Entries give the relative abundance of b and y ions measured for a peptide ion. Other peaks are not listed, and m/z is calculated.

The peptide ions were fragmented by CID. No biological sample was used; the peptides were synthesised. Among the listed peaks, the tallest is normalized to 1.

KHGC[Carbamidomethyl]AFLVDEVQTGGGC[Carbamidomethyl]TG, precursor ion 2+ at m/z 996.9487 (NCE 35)
323.183 0.01 <b3>;
337.118 0.04 <y3>;
394.139 0.01 <y4>;
451.161 0.02 <y5>;
483.213 0.04 <b4>;
508.182 0.18 <y6>;
514.753 0.02 <b9^2>;
554.250 0.12 <b5>;
579.274 0.02 <b10^2>;
609.230 0.39 <y7>;
692.838 0.03 <b12^2>;
701.319 0.23 <b6>;
737.288 0.31 <y8>;
743.361 0.05 <b13^2>;
771.872 0.08 <b14^2>;
800.383 0.15 <b15^2>;
814.403 0.36 <b7>;
828.894 0.17 <b16^2>;
836.357 0.27 <y9>;
908.909 0.66 <b17^2>;
913.471 1.00 <b8>;
932.901 0.23 <y18^2>;
959.433 0.81 <b18^2>;
965.399 0.31 <y10>;
1028.498 0.53 <b9>;
1080.426 0.21 <y11>;
1157.541 0.32 <b10>;
1179.495 0.15 <y12>;
1256.609 0.92 <b11>;
1292.579 0.10 <y13>;
1384.668 0.72 <b12>;
1439.647 0.05 <y14>;
1485.715 0.35 <b13>;
1510.684 0.02 <y15>;
1542.737 0.14 <b14>;
1599.758 0.08 <b15>;
1656.780 0.07 <b16>;
1670.715 0.01 <y16>;
1727.736 0.18 <y17>;
1816.811 0.01 <b17>;
1864.795 0.01 <y18>

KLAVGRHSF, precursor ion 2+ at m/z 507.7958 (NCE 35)
166.086 0.06 <y1>;
235.160 0.01 <b5^2>;
242.186 0.14 <b2>;
253.118 0.09 <y2>;
351.688 0.07 <y6^2>;
381.740 0.27 <b7^2>;
387.206 0.23 <y7^2>;
390.177 0.13 <y3>;
412.292 0.30 <b4>;
425.256 0.41 <b8^2>;
443.748 0.47 <y8^2>;
469.313 0.11 <b5>;
546.278 0.07 <y4>;
603.300 0.37 <y5>;
625.414 0.09 <b6>;
702.368 0.47 <y6>;
762.473 0.06 <b7>;
773.405 1.00 <y7>;
849.505 0.09 <b8>;
886.489 0.50 <y8>

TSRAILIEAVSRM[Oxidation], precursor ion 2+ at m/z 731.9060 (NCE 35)
322.154 0.02 <y2>;
345.188 0.16 <b3>;
378.242 0.06 <b7^2>;
409.186 0.07 <y3>;
411.213 0.07 <y7^2>;
416.225 0.11 <b4>;
478.282 0.08 <b9^2>;
508.255 0.09 <y4>;
524.297 0.03 <y9^2>;
527.816 0.05 <b10^2>;
529.309 0.23 <b5>;
571.332 0.04 <b11^2>;
579.292 0.45 <y5>;
637.866 0.16 <y11^2>;
642.393 0.27 <b6>;
649.383 1.00 <b12^2>;
681.382 0.13 <y12^2>;
708.334 0.26 <y6>;
755.477 0.16 <b7>;
821.419 0.24 <y7>;
884.520 0.80 <b8>;
934.503 0.32 <y8>;
955.557 0.18 <b9>;
1047.587 0.10 <y9>;
1054.625 0.52 <b10>;
1118.624 0.22 <y10>;
1141.658 0.09 <b11>;
1297.759 0.07 <b12>

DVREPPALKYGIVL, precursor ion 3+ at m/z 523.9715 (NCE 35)
186.106 0.01 <b3^2>;
215.103 0.01 <b2>;
231.170 0.03 <y2>;
299.153 0.01 <b5^2>;
344.254 0.01 <y3>;
347.680 0.01 <b6^2>;
371.204 0.01 <b3>;
383.198 0.02 <b7^2>;
401.276 0.01 <y4>;
403.263 0.01 <y7^2>;
439.740 0.02 <b8^2>;
487.308 0.01 <y9^2>;
500.246 0.02 <b4>;
503.788 0.01 <b9^2>;
535.834 0.01 <y10^2>;
564.339 0.01 <y5>;
585.319 0.01 <b10^2>;
597.299 0.01 <b5>;
600.355 0.01 <y11^2>;
613.830 0.01 <b11^2>;
670.372 0.16 <b12^2>;
678.406 0.01 <y12^2>;
692.434 0.01 <y6>;
694.352 0.01 <b6>;
719.906 1.00 <b13^2>;
727.940 0.01 <y13^2>;
765.389 0.02 <b7>;
805.518 0.02 <y7>;
876.555 0.01 <y8>;
878.473 0.04 <b8>;
973.608 0.01 <y9>;
1006.568 0.01 <b9>;
1070.661 0.01 <y10>;
1169.631 0.01 <b10>;
1226.653 0.01 <b11>

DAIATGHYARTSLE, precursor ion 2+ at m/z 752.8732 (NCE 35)
261.145 0.03 <y2>;
300.155 0.21 <b3>;
348.177 0.01 <y3>;
371.193 0.11 <b4>;
415.196 0.02 <b8^2>;
420.217 0.01 <y7^2>;
449.224 0.03 <y4>;
472.240 0.05 <b5>;
488.746 0.19 <y8^2>;
517.257 0.08 <y9^2>;
528.765 0.18 <b10^2>;
529.262 0.18 <b6>;
567.781 0.36 <y10^2>;
579.289 0.19 <b11^2>;
603.299 0.81 <y11^2>;
605.325 0.57 <y5>;
622.805 0.91 <b12^2>;
659.841 0.49 <y12^2>;
666.321 0.27 <b7>;
676.362 0.60 <y6>;
679.347 0.59 <b13^2>;
695.360 0.43 <y13^2>;
829.384 0.33 <b8>;
839.426 0.87 <y7>;
900.421 0.22 <b9>;
976.485 0.59 <y8>;
1033.506 1.00 <y9>;
1056.522 0.17 <b10>;
1134.554 0.74 <y10>;
1157.570 0.05 <b11>;
1205.591 0.51 <y11>;
1244.602 0.04 <b12>;
1318.675 0.02 <y12>;
1357.686 0.02 <b13>

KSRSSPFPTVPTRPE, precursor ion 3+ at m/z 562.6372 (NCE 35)
201.111 0.01 <y3^2>;
216.134 0.01 <b2>;
230.137 0.01 <b4^2>;
245.113 0.02 <y2>;
300.161 0.12 <y5^2>;
322.180 0.01 <b6^2>;
349.695 0.02 <y6^2>;
372.235 0.01 <b3>;
395.714 0.20 <b7^2>;
400.219 0.01 <y7^2>;
401.214 0.02 <y3>;
444.240 0.10 <b8^2>;
448.745 0.26 <y8^2>;
459.267 0.01 <b4>;
494.764 0.17 <b9^2>;
502.262 0.07 <y4>;
522.280 0.05 <y9^2>;
544.298 0.63 <b10^2>;
546.299 0.04 <b5>;
599.315 1.00 <y5>;
614.322 0.01 <y11^2>;
643.349 0.04 <b12^2>;
643.352 0.04 <b6>;
657.838 0.02 <y12^2>;
698.383 0.13 <y6>;
721.399 0.18 <b13^2>;
779.405 0.35 <y14^2>;
790.421 0.33 <b7>;
799.431 0.08 <y7>;
887.473 0.01 <b8>;
896.484 0.10 <y8>;
988.521 0.01 <b9>;
1043.552 0.01 <y9>;
1087.589 0.04 <b10>;
1140.605 0.01 <y10>

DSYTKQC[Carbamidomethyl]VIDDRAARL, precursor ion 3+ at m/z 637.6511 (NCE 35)
180.124 0.01 <y3^2>;
203.066 0.03 <b2>;
288.203 0.03 <y2>;
293.693 0.28 <y5^2>;
298.140 0.09 <b5^2>;
351.206 1.00 <y6^2>;
359.240 0.03 <y3>;
362.169 0.01 <b6^2>;
366.130 0.03 <b3>;
408.720 0.08 <y7^2>;
430.277 0.05 <y4>;
442.184 0.03 <b7^2>;
465.262 0.06 <y8^2>;
467.177 0.10 <b4>;
491.719 0.05 <b8^2>;
514.796 0.17 <y9^2>;
548.261 0.08 <b9^2>;
586.378 0.12 <y5>;
594.811 0.49 <y10^2>;
595.272 0.22 <b5>;
605.774 0.49 <b10^2>;
658.841 0.52 <y11^2>;
663.288 0.02 <b11^2>;
701.405 0.11 <y6>;
722.888 0.61 <y12^2>;
723.331 0.61 <b6>;
741.338 0.28 <b12^2>;
773.412 0.76 <y13^2>;
776.857 0.07 <b13^2>;
812.375 0.03 <b14^2>;
816.432 0.08 <y7>;
854.944 0.22 <y14^2>;
883.361 0.03 <b7>;
890.426 0.06 <b15^2>;
898.460 0.05 <y15^2>;
929.516 0.01 <y8>;
982.430 0.04 <b8>;
1028.585 0.03 <y9>;
1095.514 0.05 <b9>;
1210.541 0.15 <b10>;
1325.568 0.03 <b11>

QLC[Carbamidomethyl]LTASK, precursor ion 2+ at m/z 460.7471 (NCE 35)
147.113 0.12 <y1>;
234.145 0.19 <y2>;
242.150 0.15 <b2>;
260.160 0.59 <y5^2>;
305.182 0.43 <y3>;
340.176 0.35 <y6^2>;
396.718 0.03 <y7^2>;
402.181 0.02 <b3>;
406.230 1.00 <y4>;
515.265 0.01 <b4>;
519.314 0.43 <y5>;
616.312 0.03 <b5>;
679.344 0.30 <y6>;
687.349 0.01 <b6>;
774.381 0.23 <b7>;
792.428 0.02 <y7>

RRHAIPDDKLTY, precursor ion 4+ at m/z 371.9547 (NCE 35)
157.108 0.01 <b2^2>;
174.440 0.01 <b4^3>;
182.081 0.12 <y1>;
212.135 0.01 <b5^3>;
244.486 0.01 <b6^3>;
261.156 0.01 <b4^2>;
262.658 0.01 <y4^2>;
282.828 0.09 <b7^3>;
283.129 0.09 <y2>;
313.210 0.01 <b2>;
317.698 0.10 <b5^2>;
320.171 0.03 <y5^2>;
321.170 0.06 <b8^3>;
363.869 0.03 <b9^3>;
366.225 0.01 <b6^2>;
377.685 0.01 <y6^2>;
391.536 0.01 <y10^3>;
396.213 0.04 <y3>;
401.563 0.04 <b10^3>;
423.738 0.14 <b7^2>;
426.211 0.11 <y7^2>;
435.246 1.00 <b11^3>;
450.268 0.01 <b3>;
481.252 0.01 <b8^2>;
482.753 0.01 <y8^2>;
518.271 0.01 <y9^2>;
521.306 0.01 <b4>;
524.308 0.03 <y4>;
545.299 0.01 <b9^2>;
586.801 0.01 <y10^2>;
601.841 0.01 <b10^2>;
634.390 0.01 <b5>;
639.335 0.02 <y5>;
652.365 0.01 <b11^2>;
664.852 0.01 <y11^2>;
731.442 0.01 <b6>;
754.362 0.01 <y6>;
851.415 0.01 <y7>

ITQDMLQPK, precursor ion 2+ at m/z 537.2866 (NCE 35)
215.139 0.21 <b2>;
243.158 0.04 <y4^2>;
244.166 0.61 <y2>;
343.198 0.03 <b3>;
366.191 0.01 <y6^2>;
372.224 0.41 <y3>;
430.221 0.49 <y7^2>;
458.225 0.11 <b4>;
480.745 0.37 <y8^2>;
485.308 0.31 <y4>;
589.265 0.13 <b5>;
616.349 0.18 <y5>;
702.349 0.37 <b6>;
731.376 0.57 <y6>;
830.408 0.64 <b7>;
859.434 1.00 <y7>;
927.460 0.08 <b8>;
960.482 0.16 <y8>